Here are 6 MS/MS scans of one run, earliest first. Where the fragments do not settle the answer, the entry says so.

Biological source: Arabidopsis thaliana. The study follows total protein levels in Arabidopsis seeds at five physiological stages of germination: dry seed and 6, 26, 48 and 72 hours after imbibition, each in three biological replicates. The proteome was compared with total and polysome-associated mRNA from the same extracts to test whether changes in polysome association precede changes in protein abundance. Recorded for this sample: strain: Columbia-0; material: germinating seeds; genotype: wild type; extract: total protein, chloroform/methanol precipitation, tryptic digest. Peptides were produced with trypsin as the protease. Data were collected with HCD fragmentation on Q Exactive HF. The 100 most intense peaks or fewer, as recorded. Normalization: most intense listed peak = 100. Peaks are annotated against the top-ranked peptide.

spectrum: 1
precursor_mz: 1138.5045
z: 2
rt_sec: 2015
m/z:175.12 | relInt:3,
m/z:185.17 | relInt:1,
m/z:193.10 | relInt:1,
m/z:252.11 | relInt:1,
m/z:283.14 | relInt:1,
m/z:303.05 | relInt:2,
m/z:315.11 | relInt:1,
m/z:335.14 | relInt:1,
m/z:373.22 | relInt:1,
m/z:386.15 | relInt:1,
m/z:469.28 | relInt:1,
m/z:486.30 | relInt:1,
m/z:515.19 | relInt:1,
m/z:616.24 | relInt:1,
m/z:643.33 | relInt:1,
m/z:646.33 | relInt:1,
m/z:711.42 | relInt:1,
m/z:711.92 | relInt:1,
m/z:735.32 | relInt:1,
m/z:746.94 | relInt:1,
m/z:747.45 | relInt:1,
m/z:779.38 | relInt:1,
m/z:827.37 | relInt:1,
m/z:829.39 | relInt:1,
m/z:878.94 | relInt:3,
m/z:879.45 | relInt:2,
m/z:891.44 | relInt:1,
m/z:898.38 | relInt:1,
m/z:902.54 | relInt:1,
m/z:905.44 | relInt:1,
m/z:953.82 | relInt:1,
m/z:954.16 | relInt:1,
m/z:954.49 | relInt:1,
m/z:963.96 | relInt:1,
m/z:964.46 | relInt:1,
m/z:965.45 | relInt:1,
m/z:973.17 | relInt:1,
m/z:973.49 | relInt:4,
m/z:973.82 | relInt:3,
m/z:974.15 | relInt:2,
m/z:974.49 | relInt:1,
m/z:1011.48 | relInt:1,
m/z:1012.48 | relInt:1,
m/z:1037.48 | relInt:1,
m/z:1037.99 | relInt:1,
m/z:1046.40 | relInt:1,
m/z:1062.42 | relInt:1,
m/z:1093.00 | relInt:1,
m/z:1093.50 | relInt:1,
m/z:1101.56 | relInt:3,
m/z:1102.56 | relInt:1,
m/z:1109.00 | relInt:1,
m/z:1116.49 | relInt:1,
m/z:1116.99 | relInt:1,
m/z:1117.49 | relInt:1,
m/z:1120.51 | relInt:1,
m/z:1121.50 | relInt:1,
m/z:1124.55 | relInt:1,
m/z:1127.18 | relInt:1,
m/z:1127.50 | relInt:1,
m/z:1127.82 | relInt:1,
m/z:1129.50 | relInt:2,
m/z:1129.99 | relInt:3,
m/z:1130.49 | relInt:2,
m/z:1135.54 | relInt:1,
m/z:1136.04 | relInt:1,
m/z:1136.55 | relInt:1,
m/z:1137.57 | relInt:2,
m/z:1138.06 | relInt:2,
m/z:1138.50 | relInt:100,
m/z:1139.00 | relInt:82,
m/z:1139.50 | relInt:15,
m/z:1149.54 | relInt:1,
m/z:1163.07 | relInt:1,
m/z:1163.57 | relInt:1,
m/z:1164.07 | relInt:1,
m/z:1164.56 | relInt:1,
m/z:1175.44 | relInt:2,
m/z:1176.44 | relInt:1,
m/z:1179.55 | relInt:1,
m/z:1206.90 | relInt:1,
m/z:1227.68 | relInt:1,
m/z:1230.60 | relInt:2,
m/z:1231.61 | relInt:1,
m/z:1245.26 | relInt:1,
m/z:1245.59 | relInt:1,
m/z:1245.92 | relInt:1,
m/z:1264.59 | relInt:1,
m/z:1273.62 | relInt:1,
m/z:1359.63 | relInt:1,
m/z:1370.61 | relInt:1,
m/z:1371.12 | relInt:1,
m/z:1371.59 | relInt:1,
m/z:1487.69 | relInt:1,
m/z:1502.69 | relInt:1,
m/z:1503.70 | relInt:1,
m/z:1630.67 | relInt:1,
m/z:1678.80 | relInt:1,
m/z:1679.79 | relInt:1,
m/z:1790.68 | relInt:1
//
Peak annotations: none
Sequences that fit: not identified

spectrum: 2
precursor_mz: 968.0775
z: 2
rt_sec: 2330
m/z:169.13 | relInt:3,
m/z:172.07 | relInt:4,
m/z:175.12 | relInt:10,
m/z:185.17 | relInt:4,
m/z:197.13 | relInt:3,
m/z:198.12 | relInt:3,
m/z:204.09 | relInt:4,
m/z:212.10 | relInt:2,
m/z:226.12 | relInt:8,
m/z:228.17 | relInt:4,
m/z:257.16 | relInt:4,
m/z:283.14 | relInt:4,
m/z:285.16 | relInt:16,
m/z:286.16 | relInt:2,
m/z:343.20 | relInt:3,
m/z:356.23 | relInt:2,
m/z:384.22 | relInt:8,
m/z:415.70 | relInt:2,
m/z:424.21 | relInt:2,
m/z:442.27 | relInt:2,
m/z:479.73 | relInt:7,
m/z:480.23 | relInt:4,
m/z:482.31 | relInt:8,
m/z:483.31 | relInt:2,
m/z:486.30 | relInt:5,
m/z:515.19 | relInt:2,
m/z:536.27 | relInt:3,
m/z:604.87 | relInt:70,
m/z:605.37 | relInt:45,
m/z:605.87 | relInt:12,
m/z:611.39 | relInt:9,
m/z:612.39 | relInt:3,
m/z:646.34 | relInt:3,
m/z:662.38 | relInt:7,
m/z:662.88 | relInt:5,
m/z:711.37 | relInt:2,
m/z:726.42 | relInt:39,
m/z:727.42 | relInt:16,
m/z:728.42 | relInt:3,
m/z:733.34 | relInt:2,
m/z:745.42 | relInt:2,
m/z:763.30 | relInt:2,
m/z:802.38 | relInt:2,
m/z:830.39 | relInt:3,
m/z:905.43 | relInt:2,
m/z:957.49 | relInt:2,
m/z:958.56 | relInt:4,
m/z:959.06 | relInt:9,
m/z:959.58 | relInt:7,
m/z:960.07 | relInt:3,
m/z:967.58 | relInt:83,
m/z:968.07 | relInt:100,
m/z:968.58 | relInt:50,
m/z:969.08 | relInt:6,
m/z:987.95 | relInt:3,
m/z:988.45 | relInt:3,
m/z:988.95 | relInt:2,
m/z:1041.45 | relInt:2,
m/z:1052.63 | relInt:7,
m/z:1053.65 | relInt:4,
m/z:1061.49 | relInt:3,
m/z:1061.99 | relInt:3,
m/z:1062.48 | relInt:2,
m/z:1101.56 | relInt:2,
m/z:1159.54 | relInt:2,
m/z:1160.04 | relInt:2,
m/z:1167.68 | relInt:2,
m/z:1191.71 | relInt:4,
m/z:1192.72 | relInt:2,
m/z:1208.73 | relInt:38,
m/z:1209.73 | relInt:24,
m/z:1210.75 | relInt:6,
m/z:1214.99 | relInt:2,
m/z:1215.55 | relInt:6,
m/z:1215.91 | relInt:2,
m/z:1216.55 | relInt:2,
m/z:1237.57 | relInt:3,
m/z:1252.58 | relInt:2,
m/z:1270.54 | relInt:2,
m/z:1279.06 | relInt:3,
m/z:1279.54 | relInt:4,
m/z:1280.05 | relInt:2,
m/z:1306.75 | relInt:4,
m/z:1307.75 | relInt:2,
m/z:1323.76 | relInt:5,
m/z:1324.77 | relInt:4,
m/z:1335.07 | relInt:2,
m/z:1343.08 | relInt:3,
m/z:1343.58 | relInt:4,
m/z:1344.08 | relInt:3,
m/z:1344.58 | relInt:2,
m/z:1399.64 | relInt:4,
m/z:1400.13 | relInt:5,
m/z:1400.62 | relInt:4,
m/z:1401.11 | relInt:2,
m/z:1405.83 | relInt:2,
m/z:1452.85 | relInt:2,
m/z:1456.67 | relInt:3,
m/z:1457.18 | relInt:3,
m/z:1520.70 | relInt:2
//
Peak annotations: y1 175.12; y4 482.31; y11 1208.73; y11^2 604.87; y12 1323.76; y12^2 662.38; b2 172.07; b3 285.16; b4 384.22; b6 611.39; b7 726.42; y11-NH3 1191.71; a3 257.16; a4 356.23; parent-H2O^2 958.56; parent-NH3^2 959.06; parent^2 967.58; int VK 228.17; int KVN[Deamidated] 343.20; int VKVN[Deamidated] 442.27; b3+i 286.16; y4+i 483.31; y11^2+i 605.37; y11^2+2i 605.87; b6+i 612.39; y12^2+i 662.88; b7+i 727.42; b7+2i 728.42; parent^2+i 968.07; parent^2+2i 968.58; parent^2+3i 969.08; y11-NH3+i 1192.72; y11+i 1209.73; y12+i 1324.77
Sequences that fit: {"GNIVKVN[Deamidated]GPFGVIRPPLR picked at isotope +1": 0.55}

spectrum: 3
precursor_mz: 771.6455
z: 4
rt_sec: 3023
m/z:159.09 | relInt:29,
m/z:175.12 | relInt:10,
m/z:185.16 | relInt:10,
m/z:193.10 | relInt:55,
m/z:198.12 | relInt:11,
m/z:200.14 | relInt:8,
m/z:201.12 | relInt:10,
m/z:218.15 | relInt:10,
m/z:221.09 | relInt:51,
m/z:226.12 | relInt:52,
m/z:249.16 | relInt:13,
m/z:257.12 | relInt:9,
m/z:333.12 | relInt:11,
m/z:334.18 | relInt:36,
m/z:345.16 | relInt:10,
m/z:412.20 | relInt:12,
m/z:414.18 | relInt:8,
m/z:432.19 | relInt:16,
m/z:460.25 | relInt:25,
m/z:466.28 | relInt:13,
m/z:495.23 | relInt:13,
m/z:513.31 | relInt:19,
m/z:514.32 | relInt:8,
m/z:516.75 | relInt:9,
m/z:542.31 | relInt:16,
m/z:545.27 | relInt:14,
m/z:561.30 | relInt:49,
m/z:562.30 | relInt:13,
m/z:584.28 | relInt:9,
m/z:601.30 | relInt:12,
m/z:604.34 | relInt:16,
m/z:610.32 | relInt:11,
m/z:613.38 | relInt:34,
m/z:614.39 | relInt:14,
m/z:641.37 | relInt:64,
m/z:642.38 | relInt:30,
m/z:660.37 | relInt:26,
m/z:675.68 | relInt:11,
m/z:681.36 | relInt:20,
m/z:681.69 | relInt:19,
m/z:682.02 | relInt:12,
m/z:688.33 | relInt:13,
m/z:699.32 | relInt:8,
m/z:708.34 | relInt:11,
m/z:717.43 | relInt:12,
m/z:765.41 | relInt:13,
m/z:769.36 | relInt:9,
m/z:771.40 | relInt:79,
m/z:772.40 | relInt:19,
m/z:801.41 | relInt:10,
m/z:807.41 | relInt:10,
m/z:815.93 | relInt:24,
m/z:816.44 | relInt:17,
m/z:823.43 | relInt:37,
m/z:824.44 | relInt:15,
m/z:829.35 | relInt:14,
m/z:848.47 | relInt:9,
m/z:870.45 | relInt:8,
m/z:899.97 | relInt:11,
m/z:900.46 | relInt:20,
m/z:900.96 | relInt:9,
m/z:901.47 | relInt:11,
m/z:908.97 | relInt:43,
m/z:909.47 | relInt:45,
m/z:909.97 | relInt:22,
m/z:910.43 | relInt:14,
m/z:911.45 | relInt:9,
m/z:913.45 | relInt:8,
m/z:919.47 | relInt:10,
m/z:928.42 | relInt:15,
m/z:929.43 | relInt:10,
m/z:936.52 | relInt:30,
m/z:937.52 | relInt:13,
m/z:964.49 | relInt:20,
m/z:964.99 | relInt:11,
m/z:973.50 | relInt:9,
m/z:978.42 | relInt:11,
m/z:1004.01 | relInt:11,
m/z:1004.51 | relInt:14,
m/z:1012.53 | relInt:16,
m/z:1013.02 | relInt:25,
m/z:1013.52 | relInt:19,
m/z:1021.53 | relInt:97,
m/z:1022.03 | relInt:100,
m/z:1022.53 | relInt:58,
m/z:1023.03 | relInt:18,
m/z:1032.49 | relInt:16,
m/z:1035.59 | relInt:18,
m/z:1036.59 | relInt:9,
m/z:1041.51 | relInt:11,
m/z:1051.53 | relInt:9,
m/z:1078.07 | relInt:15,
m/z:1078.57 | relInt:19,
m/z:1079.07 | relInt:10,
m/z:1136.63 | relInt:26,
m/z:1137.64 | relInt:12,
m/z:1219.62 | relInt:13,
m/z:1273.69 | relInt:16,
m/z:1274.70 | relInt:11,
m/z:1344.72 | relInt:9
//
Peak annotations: y2 218.15; y5 460.25; y6 561.30; y7 660.37; y8 823.43; y9 936.52; y10 1035.59; y11 1136.63; y12 1273.69; y13 1344.72; y15^2 765.41; y16^2 815.93; y17^2 908.97; y19^2 1021.53; y19^3 681.36; y20^2 1078.07; b2 221.09; b3 334.18; b5 584.28; b8 829.35; b9 928.42; b10 1041.51; y2-H2O 200.14; y2-NH3 201.12; y17-H2O^2 899.97; y17-NH3^2 900.46; y18-NH3^2 964.49; y19-H2O^2 1012.53; y19-NH3^2 1013.02; a2 193.10; a10 1013.52; int PQ-CO 198.12; int PQ 226.12; int ANA 257.12; int SGGM 333.12; int GGMV 345.16; int PQW 412.20; Imm-W 159.09; y6+i 562.30; y19^3+i 681.69; y19^3+2i 682.02; y16^2+i 816.44; y8+i 824.44; y17-NH3^2+i 900.96; y17-NH3^2+2i 901.47; y17^2+i 909.47; y17^2+2i 909.97; b9+i 929.43; y9+i 937.52; y18-NH3^2+i 964.99; y19^2+i 1022.03; y19^2+2i 1022.53; y19^2+3i 1023.03; y10+i 1036.59; y20^2+i 1078.57; y20^2+2i 1079.07; y11+i 1137.64; y12+i 1274.70
Sequences that fit: {"GYLYSGGMVLPQWTANAHTVLYVTGGQAK picked at isotope +1": 0.99}
PTMs: none; Chemical formula: C141H212N36O40S

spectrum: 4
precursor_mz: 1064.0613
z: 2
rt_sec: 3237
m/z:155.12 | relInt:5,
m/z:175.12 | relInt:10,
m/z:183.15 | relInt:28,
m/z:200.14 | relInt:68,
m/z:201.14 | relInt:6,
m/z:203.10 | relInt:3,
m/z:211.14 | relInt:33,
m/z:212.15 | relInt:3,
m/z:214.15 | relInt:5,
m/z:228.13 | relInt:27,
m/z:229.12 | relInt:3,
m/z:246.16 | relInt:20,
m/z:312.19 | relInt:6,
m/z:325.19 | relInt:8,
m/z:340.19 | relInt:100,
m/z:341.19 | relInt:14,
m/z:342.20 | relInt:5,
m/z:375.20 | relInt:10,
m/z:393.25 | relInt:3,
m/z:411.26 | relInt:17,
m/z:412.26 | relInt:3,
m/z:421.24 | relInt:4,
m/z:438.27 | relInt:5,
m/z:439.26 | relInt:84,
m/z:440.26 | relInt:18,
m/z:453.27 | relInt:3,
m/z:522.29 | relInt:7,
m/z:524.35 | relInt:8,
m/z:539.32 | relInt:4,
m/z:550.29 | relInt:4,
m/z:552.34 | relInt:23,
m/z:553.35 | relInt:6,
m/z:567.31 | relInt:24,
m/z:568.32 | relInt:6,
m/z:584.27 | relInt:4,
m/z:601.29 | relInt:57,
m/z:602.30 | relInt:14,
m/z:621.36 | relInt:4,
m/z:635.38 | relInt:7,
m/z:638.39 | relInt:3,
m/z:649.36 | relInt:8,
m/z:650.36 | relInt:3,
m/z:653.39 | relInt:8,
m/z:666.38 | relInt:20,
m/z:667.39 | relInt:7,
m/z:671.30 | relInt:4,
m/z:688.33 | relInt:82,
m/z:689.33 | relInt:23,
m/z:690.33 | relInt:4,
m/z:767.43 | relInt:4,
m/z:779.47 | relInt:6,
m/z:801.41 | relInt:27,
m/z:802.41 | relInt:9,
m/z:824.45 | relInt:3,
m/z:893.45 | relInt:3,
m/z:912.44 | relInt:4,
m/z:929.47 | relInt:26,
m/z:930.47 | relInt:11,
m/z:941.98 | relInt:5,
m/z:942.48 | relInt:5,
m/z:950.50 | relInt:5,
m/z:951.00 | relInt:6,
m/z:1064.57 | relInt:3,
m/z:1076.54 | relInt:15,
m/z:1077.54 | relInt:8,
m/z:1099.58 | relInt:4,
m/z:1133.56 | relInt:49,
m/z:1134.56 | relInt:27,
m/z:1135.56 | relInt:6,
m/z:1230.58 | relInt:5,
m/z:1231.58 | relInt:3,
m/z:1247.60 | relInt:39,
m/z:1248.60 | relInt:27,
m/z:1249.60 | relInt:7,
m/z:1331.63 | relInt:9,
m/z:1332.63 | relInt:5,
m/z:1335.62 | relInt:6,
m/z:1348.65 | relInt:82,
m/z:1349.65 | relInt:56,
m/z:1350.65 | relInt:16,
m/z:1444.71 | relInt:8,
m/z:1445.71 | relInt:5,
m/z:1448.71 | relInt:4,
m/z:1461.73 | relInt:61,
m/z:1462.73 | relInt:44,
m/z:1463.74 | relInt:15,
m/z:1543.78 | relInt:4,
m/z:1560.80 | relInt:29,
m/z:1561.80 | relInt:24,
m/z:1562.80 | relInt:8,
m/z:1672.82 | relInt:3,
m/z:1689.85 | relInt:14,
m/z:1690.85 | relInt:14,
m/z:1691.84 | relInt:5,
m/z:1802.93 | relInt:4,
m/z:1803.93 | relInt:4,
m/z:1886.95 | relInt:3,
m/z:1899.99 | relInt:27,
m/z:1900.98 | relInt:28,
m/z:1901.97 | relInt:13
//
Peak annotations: y1 175.12; y2 246.16; y3 375.20; y5 601.29; y6 688.33; y7 801.41; y8 929.47; y9 1076.54; y10 1133.56; y11 1247.60; y12 1348.65; y13 1461.73; y14 1560.80; y15 1689.85; y16 1802.93; y17 1899.99; y17^2 950.50; b2 228.13; b3 325.19; b4 438.27; b5 567.31; b6 666.38; b7 779.47; y5-NH3 584.27; y6-NH3 671.30; y8-NH3 912.44; y11-NH3 1230.58; y12-NH3 1331.63; y13-NH3 1444.71; y14-NH3 1543.78; y15-NH3 1672.82; y16-NH3^2 893.45; y17-NH3^2 941.98; a2 200.14; a5 539.32; a6 638.39; int LP-CO 183.15; int LP 211.14; int EV 229.12; int PLE 340.19; int LEV 342.20; int PLEV 439.26; int LPLE 453.27; int PLEVI 552.34; int PLEVIT 653.39; a2+i 201.14; int LP+i 212.15; int PLE+i 341.19; int PLEV+i 440.26; b5+i 568.32; y5+i 602.30; b6+i 667.39; y6+i 689.33; y6+2i 690.33; y7+i 802.41; y8+i 930.47; y17-NH3^2+i 942.48; y17^2+i 951.00; y9+i 1077.54; y10+i 1134.56; y10+2i 1135.56; y11-NH3+i 1231.58; y11+i 1248.60; y11+2i 1249.60; y12-NH3+i 1332.63; y12+i 1349.65; y12+2i 1350.65; y13-NH3+i 1445.71; y13+i 1462.73; y13+2i 1463.74; y14+i 1561.80; y14+2i 1562.80; y15+i 1690.85; y15+2i 1691.84; y16+i 1803.93; y17+i 1900.98; y17+2i 1901.97
Sequences that fit: {"[Carbamidomethyl]-GLPLEVITNGFQISPEEAR": 0.40}

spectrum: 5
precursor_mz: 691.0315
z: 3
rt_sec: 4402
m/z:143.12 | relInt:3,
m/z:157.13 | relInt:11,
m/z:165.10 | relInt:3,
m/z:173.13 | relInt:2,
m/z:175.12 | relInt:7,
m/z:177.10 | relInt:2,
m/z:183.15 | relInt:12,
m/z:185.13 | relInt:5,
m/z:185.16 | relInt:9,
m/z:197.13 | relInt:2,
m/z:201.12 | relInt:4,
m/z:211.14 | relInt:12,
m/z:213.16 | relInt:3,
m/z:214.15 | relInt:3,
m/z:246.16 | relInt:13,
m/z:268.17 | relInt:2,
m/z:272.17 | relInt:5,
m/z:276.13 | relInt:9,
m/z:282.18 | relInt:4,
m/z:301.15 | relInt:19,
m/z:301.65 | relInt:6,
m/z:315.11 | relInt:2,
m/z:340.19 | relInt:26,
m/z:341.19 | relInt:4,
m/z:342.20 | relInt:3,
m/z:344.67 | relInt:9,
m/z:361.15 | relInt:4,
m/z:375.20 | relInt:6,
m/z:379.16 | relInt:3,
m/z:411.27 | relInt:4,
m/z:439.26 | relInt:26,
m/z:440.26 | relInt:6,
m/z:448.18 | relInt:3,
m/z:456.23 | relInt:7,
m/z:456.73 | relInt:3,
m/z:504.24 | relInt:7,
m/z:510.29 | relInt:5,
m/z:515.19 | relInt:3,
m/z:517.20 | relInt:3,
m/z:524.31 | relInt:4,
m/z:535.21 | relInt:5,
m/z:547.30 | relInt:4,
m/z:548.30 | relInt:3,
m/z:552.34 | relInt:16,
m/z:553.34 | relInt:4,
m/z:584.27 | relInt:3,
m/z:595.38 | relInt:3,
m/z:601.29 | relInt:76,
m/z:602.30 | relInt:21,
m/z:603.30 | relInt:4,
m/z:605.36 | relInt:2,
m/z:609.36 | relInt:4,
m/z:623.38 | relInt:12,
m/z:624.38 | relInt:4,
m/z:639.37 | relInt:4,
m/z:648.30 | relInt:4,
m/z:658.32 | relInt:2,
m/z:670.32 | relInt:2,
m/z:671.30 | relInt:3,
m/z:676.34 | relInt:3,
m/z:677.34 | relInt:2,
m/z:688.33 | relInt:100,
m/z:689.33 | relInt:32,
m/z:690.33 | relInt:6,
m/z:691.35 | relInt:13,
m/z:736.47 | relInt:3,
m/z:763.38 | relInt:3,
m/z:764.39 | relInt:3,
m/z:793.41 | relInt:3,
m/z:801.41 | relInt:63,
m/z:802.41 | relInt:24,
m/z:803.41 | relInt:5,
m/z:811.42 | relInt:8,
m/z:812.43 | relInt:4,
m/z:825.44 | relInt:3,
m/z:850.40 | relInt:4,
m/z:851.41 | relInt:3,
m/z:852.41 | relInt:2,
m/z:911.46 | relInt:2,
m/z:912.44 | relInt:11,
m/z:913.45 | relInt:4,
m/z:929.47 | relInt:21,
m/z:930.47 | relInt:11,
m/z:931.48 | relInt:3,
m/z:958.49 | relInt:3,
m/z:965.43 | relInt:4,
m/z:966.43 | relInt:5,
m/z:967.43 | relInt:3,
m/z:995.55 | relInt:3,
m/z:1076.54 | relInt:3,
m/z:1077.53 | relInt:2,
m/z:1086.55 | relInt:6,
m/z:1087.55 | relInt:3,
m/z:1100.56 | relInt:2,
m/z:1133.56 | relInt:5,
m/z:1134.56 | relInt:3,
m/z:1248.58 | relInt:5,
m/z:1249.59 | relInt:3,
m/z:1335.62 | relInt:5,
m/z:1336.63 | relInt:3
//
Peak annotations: y1 175.12; y2 246.16; y3 375.20; y4 504.24; y5 601.29; y5^2 301.15; y6 688.33; y6^2 344.67; y7 801.41; y8 929.47; y9 1076.54; y10 1133.56; y11 1248.58; y12 1335.62; b2 185.13; b3 282.18; b5 524.31; b6 623.38; b10 995.55; y5-NH3 584.27; y6-H2O 670.32; y6-NH3 671.30; y8-H2O 911.46; y8-NH3 912.44; y8-H2O^2 456.23; a2 157.13; a6 595.38; int IS-CO 173.13; int LP-CO 183.15; int VI-CO 185.16; int IS 201.12; int LP 211.14; int VI 213.16; int FQ 276.13; int PLE 340.19; int LEV 342.20; int PLEV 439.26; int N[Deamidated]GFQ 448.18; int PLEVI 552.34; int PLEVIS 639.37; y5^2+i 301.65; int PLE+i 341.19; int PLEV+i 440.26; y8-H2O^2+i 456.73; int PLEVI+i 553.34; y5+i 602.30; y5+2i 603.30; b6+i 624.38; y6+i 689.33; y6+2i 690.33; y7+i 802.41; y7+2i 803.41; y8-NH3+i 913.45; y8+i 930.47; y8+2i 931.48; y10+i 1134.56; y11+i 1249.59; y12+i 1336.63
Sequences that fit: {"ALPLEVISN[Deamidated]GFQISPEEAR": 0.99}
PTMs: deamidation on N9; Chemical formula: C92H147N23O31

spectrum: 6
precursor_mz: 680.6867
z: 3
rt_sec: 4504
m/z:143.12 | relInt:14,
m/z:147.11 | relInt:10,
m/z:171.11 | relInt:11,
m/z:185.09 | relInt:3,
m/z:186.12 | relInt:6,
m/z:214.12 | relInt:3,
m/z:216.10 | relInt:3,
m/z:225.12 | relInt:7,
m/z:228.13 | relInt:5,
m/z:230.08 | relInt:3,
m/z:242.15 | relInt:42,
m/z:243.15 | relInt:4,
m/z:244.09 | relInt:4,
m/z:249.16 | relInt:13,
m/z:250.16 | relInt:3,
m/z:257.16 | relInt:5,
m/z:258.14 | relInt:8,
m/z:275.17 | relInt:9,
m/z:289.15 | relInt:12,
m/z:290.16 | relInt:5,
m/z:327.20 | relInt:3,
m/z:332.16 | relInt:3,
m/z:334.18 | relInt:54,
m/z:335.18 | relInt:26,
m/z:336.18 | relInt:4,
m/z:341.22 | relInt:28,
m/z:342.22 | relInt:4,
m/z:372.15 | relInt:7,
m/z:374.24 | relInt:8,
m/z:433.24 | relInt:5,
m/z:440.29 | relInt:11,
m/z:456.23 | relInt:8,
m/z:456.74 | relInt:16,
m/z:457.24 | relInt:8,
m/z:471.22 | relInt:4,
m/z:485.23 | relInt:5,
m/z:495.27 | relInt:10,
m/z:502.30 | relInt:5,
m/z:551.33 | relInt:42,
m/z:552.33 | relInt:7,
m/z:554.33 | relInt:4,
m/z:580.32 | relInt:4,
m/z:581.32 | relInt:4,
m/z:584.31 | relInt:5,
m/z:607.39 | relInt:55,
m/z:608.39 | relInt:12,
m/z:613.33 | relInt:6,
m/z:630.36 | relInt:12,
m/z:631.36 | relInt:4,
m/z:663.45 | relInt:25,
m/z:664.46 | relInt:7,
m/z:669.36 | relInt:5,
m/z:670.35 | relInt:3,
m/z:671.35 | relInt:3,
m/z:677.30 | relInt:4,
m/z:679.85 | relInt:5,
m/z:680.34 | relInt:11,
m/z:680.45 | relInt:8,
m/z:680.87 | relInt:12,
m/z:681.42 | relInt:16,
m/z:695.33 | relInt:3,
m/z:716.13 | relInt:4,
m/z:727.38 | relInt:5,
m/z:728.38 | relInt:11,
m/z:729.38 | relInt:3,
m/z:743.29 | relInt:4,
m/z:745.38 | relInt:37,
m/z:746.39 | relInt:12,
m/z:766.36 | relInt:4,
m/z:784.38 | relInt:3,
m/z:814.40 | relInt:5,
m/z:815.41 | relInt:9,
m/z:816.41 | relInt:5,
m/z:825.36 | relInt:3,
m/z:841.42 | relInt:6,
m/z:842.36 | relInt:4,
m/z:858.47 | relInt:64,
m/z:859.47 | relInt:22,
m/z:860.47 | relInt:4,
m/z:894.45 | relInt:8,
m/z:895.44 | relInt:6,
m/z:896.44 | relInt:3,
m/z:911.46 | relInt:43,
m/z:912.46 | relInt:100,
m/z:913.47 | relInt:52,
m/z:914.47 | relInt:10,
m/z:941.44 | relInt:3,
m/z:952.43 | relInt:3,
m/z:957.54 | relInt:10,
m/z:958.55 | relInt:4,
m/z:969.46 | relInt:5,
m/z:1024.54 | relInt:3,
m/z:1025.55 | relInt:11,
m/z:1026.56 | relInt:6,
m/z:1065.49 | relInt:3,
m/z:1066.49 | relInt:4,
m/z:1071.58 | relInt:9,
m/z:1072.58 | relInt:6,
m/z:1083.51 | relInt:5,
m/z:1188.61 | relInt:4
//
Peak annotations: y1 147.11; y2 275.17; y3 374.24; y4 502.30; y5 630.36; y6 745.38; y7 858.47; y8 957.54; y9 1071.58; b2 242.15; b3 341.22; b4 440.29; b5 554.33; b6 669.36; b7 784.38; b9 969.46; b10 1083.51; y2-H2O 257.16; y2-NH3 258.14; y5-NH3 613.33; y6-H2O 727.38; b2-NH3 225.12; b9-NH3 952.43; b10-H2O 1065.49; b10-NH3 1066.49; int QVV 327.20; int DQQ 372.15; int DQQV 471.22; b2+i 243.15; b3+i 342.22; y5+i 631.36; y6+i 746.39; y7+i 859.47; y7+2i 860.47; y8+i 958.55; y9+i 1072.58
Sequences that fit: {"IQVVNDN[Deamidated]GQNVLDQQVQK": 0.98}
PTMs: deamidation on N7; Chemical formula: C85H142N26O32